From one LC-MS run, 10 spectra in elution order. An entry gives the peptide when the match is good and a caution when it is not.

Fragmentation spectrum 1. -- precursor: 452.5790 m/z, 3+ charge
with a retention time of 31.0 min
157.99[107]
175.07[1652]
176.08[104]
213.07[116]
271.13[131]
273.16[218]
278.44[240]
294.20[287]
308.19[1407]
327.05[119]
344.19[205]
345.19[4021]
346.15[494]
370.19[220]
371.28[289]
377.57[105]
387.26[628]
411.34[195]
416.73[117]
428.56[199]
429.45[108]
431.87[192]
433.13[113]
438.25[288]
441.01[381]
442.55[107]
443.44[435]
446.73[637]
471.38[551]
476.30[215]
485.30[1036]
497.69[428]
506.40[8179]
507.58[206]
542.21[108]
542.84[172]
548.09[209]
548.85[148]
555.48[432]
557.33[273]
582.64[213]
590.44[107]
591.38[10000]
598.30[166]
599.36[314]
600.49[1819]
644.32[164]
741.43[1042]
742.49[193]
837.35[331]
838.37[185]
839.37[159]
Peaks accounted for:
m/z 175.07: y1
m/z 273.16: y2-NH3
m/z 308.19: b3++
m/z 345.19: b1
m/z 370.19: y3-NH3
m/z 371.28: y7++
m/z 387.26: y3
m/z 476.30: b7-H2O++
m/z 485.30: b7++
m/z 506.40: y9++
m/z 557.33: y5
m/z 591.38: b9++
m/z 644.32: y6
m/z 741.43: y7
m/z 742.49: y7 isotope
Candidate sequences:
1) [TMT6plex]-N[Deamidated]NRPSGIPDR, moderate
2) [TMT6plex]-NN[Deamidated]RPSGIPDR, very low
Too few site-determining ions to place the modification firmly.
Protein: Immunoglobulin lambda variable 3-19 (IGLV3-19, P01714)
Residues: 70-79
Protein's organism: Homo sapiens

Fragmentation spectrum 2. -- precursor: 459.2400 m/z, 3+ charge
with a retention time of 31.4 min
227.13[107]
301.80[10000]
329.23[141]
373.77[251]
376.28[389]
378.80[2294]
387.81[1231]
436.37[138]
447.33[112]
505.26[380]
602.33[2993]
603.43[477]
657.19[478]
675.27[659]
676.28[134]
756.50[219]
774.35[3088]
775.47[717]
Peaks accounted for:
m/z 301.80: y3++
m/z 376.28: y1
m/z 378.80: b7-H2O++
m/z 387.81: b7++
m/z 505.26: y2
m/z 602.33: y3
m/z 603.43: y3 isotope
m/z 657.19: b6-H2O
m/z 675.27: b6
m/z 676.28: b6 isotope
m/z 774.35: b7
m/z 775.47: b7 isotope
Candidate sequences:
1) HYEGSTVPEK[TMT6plex], high
Intensity explained: 96%
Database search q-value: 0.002
Protein: Haptoglobin (HP, P00738)
Residues: 312-321
Protein's organism: Homo sapiens

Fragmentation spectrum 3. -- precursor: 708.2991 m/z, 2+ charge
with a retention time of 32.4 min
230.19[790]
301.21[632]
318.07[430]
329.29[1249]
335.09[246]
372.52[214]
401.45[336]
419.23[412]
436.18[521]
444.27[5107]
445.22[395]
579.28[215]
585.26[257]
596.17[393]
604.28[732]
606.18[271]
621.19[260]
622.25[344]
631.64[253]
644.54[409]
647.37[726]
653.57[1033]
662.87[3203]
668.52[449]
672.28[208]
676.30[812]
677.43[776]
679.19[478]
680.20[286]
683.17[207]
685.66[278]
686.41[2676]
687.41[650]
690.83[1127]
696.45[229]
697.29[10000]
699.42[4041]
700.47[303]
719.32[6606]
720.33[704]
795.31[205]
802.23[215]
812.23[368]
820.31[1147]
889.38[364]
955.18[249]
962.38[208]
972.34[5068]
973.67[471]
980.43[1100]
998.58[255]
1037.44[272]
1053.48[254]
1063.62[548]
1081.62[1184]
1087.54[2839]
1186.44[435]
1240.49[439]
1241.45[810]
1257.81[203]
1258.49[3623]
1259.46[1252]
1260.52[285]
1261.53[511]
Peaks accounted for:
m/z 301.21: a1
m/z 318.07: y2-NH3
m/z 329.29: b1
m/z 335.09: y2
m/z 419.23: y3-NH3
m/z 436.18: y3
m/z 444.27: b2
m/z 445.22: b2 isotope
m/z 579.28: y4-NH3
m/z 596.17: y4
m/z 604.28: b3
m/z 679.19: y5-H2O
m/z 697.29: y5
m/z 699.42: precursor-H2O++
m/z 719.32: b4
m/z 720.33: b4 isotope
m/z 795.31: y6-NH3
m/z 812.23: y6
m/z 820.31: b5
m/z 962.38: b6-H2O
m/z 972.34: y7
m/z 980.43: b6
m/z 1053.48: a7
m/z 1081.62: b7
m/z 1087.54: y8
m/z 1241.45: b8
Candidate sequences:
1) [TMT6plex]-VDC[Carbamidomethyl]N[Deamidated]TC[Carbamidomethyl]TC[Carbamidomethyl]R, very high
Intensity explained: 64%
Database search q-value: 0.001
Protein: Mucin-5B (MUC5B, Q9HC84)
Residues: 872-880
Protein's organism: Homo sapiens

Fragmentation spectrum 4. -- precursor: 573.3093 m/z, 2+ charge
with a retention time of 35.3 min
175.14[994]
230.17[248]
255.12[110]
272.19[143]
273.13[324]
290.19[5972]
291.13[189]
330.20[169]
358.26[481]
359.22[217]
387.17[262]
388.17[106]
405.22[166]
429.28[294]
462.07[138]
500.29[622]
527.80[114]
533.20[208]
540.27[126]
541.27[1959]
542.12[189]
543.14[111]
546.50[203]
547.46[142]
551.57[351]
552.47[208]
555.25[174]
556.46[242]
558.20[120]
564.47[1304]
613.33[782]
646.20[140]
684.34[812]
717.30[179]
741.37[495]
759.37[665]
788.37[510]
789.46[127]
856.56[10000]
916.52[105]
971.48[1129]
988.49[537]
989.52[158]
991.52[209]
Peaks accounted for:
m/z 175.14: y1
m/z 273.13: y2-NH3
m/z 290.19: y2
m/z 358.26: b1
m/z 387.17: y3-H2O
m/z 429.28: b2
m/z 500.29: b3
m/z 533.20: y5
m/z 564.47: precursor-H2O++
m/z 613.33: b4
m/z 684.34: b5
m/z 741.37: b6
m/z 788.37: y8
m/z 789.46: y8 isotope
m/z 856.56: b7
m/z 971.48: b8
Candidate sequences:
1) [TMT6plex]-QAALAGN[Deamidated]DR, very high
Intensity explained: 77%
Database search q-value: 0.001
Protein: Golgi membrane protein 1 (GOLM1, Q8NBJ4)
Residues: 365-373
Protein's organism: Homo sapiens

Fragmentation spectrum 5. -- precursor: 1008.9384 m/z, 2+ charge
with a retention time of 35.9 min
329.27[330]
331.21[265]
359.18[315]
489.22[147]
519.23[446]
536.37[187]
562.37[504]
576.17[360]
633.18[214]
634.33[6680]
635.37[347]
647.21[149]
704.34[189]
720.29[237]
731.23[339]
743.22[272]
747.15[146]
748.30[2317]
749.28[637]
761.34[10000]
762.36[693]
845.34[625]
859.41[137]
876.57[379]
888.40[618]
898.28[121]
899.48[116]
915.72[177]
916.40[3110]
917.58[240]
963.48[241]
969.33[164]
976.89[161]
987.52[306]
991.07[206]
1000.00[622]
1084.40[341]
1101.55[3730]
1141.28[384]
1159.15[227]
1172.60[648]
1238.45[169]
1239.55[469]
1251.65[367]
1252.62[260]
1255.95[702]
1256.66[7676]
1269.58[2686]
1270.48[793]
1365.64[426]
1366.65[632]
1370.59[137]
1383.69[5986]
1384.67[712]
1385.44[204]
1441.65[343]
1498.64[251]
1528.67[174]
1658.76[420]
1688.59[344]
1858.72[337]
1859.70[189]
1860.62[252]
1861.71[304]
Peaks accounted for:
m/z 329.27: y3
m/z 331.21: a1
m/z 359.18: b1
m/z 489.22: y4
m/z 519.23: b2
m/z 576.17: y5
m/z 634.33: b3
m/z 704.34: y7
m/z 720.29: a4
m/z 731.23: b4-NH3
m/z 743.22: y8-H2O
m/z 748.30: b4
m/z 749.28: b4 isotope
m/z 761.34: y8
m/z 762.36: y8 isotope
m/z 845.34: b5
m/z 876.57: y9
m/z 888.40: a6
m/z 916.40: b6
m/z 917.58: b6 isotope
m/z 987.52: y10-NH3
m/z 1000.00: precursor-H2O++
m/z 1084.40: y11-NH3
m/z 1101.55: y11
m/z 1172.60: y12
m/z 1239.55: b9-NH3
m/z 1251.65: y13-H2O
m/z 1256.66: b9
m/z 1269.58: y13
m/z 1270.48: y13 isotope
m/z 1365.64: y14-H2O
m/z 1366.65: y14-NH3
m/z 1370.59: b11
m/z 1383.69: y14
m/z 1384.67: y14 isotope
m/z 1441.65: b12
m/z 1498.64: y15
m/z 1528.67: b13
m/z 1658.76: y16
m/z 1688.59: b14
Candidate sequences:
1) [TMT6plex]-EC[Carbamidomethyl]DNPAPQN[Deamidated]GGASC[Carbamidomethyl]PGR, very high
Intensity explained: 90%
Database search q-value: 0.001
Protein: Complement component C8 alpha chain (C8A, P07357)
Residues: 561-577
Protein's organism: Homo sapiens

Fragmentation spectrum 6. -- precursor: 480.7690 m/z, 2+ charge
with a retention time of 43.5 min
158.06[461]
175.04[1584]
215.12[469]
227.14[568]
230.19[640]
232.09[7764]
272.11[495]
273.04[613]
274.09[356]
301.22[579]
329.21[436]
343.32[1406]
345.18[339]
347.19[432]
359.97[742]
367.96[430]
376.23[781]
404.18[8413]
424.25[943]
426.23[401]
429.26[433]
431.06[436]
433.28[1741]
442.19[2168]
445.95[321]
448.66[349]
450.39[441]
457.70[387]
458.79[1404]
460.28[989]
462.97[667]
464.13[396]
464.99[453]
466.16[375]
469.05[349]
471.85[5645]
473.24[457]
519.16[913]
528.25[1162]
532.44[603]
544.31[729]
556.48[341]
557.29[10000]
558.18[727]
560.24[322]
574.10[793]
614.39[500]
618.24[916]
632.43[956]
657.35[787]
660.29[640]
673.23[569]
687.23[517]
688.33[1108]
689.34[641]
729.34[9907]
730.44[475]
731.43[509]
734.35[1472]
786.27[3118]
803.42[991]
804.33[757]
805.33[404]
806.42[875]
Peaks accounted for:
m/z 158.06: y1-NH3
m/z 175.04: y1
m/z 215.12: y2-NH3
m/z 232.09: y2
m/z 343.32: b1
m/z 347.19: y3
m/z 404.18: y4
m/z 424.25: b2-H2O
m/z 442.19: b2
m/z 471.85: precursor-H2O++
m/z 519.16: y5
m/z 557.29: b3
m/z 558.18: b3 isotope
m/z 614.39: b4
m/z 618.24: y6
m/z 729.34: b5
m/z 730.44: b5 isotope
m/z 786.27: b6
Candidate sequences:
1) [TMT6plex]-LVN[Deamidated]GDGR, very high
Intensity explained: 65%
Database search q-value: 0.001
Protein: Scavenger receptor cysteine-rich domain-containing protein DMBT1 (DMBT1, Q9UGM3)
Residues: 104-110
Protein's organism: Homo sapiens

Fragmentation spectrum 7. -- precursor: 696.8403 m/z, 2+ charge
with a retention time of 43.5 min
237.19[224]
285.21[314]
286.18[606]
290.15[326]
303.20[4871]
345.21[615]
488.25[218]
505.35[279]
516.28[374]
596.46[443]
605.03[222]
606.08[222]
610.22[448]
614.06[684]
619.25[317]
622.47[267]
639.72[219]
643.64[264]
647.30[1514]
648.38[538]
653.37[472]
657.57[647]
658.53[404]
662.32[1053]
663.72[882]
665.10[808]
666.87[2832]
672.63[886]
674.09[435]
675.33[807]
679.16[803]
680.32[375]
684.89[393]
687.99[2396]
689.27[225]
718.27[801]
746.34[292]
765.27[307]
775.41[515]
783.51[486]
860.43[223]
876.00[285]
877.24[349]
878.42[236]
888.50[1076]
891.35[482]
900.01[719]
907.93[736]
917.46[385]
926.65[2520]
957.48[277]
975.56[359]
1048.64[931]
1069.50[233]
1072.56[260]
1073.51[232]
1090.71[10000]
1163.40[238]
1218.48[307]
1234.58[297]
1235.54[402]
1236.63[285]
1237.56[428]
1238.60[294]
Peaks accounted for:
m/z 285.21: y2-H2O
m/z 286.18: y2-NH3
m/z 303.20: y2
m/z 345.21: b1
m/z 505.35: y4
m/z 516.28: b3
m/z 619.25: a4
m/z 647.30: b4
m/z 648.38: b4 isotope
m/z 675.33: y6
m/z 687.99: precursor-H2O++
m/z 718.27: b5
m/z 746.34: y7
m/z 775.41: b6
m/z 888.50: b7
m/z 957.48: b8-H2O
m/z 975.56: b8
m/z 1048.64: y10
m/z 1072.56: b9-H2O
m/z 1090.71: b9
Candidate sequences:
1) [TMT6plex]-N[Deamidated]GNMAGISDQR, very high
Intensity explained: 54%
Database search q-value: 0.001
Protein: Heparin cofactor 2 (SERPIND1, P05546)
Residues: 421-431
Protein's organism: Homo sapiens

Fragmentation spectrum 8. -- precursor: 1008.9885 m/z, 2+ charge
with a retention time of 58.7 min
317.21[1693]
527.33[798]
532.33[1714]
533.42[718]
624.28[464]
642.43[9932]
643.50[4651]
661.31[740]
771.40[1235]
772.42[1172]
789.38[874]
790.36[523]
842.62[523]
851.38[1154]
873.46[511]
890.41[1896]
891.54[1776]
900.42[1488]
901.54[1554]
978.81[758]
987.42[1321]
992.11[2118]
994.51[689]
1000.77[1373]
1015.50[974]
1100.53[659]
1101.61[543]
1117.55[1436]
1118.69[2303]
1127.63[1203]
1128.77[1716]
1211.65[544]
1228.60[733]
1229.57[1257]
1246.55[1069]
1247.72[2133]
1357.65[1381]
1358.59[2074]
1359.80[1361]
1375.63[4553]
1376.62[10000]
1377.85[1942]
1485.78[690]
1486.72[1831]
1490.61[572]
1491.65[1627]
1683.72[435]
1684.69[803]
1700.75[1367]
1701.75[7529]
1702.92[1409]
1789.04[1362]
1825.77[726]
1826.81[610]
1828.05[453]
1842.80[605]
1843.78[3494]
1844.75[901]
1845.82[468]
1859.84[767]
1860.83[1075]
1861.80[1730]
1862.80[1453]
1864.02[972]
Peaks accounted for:
m/z 317.21: b1
m/z 527.33: b3
m/z 532.33: y4
m/z 533.42: y4 isotope
m/z 624.28: b4-H2O
m/z 642.43: b4
m/z 643.50: b4 isotope
m/z 661.31: y5
m/z 771.40: b5
m/z 789.38: y6
m/z 790.36: y6 isotope
m/z 851.38: y14++
m/z 873.46: y7-NH3
m/z 890.41: y7
m/z 900.42: b6
m/z 1000.77: precursor-NH3++
m/z 1100.53: y9-NH3
m/z 1101.61: y9-NH3 isotope
m/z 1117.55: y9
m/z 1127.63: b8
m/z 1211.65: b9-NH3
m/z 1229.57: y10-NH3
m/z 1246.55: y10
m/z 1357.65: y11-H2O
m/z 1358.59: y11-NH3
m/z 1375.63: y11
m/z 1485.78: b11
m/z 1490.61: y12
m/z 1683.72: y14-NH3
m/z 1700.75: y14
m/z 1825.77: b14-NH3
m/z 1826.81: b14-NH3 isotope
m/z 1842.80: b14
Candidate sequences:
1) [TMT6plex]-SPLDEENLTQENQDR, very high
Intensity explained: 46%
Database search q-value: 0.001
Protein: Alpha-1-antichymotrypsin (SERPINA3, P01011)
Residues: 27-41
Protein's organism: Homo sapiens

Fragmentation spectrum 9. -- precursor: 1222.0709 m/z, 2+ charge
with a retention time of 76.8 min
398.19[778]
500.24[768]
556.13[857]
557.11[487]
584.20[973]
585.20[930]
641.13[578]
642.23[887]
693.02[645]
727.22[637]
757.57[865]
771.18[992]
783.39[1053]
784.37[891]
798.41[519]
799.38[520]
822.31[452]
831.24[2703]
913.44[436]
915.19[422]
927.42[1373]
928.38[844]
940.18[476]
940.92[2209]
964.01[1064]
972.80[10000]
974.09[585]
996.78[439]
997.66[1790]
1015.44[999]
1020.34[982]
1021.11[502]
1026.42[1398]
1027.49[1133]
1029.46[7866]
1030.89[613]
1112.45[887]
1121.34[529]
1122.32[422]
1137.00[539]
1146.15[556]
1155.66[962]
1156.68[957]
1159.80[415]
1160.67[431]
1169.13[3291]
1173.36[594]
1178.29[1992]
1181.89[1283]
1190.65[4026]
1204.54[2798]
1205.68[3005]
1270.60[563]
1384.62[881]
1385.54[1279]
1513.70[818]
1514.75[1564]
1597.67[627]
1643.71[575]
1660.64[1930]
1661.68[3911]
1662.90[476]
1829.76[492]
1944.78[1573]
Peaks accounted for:
m/z 500.24: y5
m/z 693.02: b10++
m/z 727.22: b4
m/z 757.57: b11++
m/z 783.39: y8
m/z 798.41: b5
m/z 913.44: y9-NH3
m/z 927.42: b6
m/z 928.38: b6 isotope
m/z 972.80: b15++
m/z 1026.42: b7
m/z 1027.49: b7 isotope
m/z 1029.46: b16++
m/z 1155.66: b8
m/z 1270.60: y12-H2O
m/z 1384.62: b10
m/z 1513.70: b11
m/z 1643.71: b12-NH3
m/z 1660.64: b12
m/z 1829.76: y17
Candidate sequences:
1) [TMT6plex]-SHC[Carbamidomethyl]IAEVENDEM[Oxidation]PADLPSLA, very high
Intensity explained: 39%
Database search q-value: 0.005
Protein: Albumin (ALB, P02768)
Residues: 311-330
Protein's organism: Homo sapiens

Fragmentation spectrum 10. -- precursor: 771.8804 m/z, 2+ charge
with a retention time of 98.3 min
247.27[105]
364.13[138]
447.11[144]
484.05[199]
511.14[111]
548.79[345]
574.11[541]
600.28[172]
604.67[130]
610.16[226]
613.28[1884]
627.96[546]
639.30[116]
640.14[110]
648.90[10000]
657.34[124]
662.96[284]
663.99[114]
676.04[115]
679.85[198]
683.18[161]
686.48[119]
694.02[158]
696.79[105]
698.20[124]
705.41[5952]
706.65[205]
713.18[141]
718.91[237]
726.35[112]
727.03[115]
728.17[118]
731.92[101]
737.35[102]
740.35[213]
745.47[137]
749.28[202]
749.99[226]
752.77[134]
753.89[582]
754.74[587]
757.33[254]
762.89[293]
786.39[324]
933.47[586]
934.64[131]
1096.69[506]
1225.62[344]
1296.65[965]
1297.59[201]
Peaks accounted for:
m/z 610.16: y5
m/z 613.28: b8++
m/z 740.35: y6-NH3
m/z 757.33: y6
m/z 762.89: precursor-H2O++
m/z 786.39: b5
m/z 933.47: b6
m/z 934.64: b6 isotope
m/z 1096.69: b7
m/z 1225.62: b8
m/z 1296.65: b9
m/z 1297.59: b9 isotope
Candidate sequences:
1) [TMT6plex]-EQLGEFYEALD, high
Intensity explained: 20%
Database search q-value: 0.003

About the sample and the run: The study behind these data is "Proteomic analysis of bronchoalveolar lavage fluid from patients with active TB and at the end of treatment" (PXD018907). The sample originates from Homo sapiens. The digestion used trypsin. Tandem mass spectra were obtained on Orbitrap Fusion Lumos by means of CID fragmentation. Fragment tolerance: 0.5 m/z.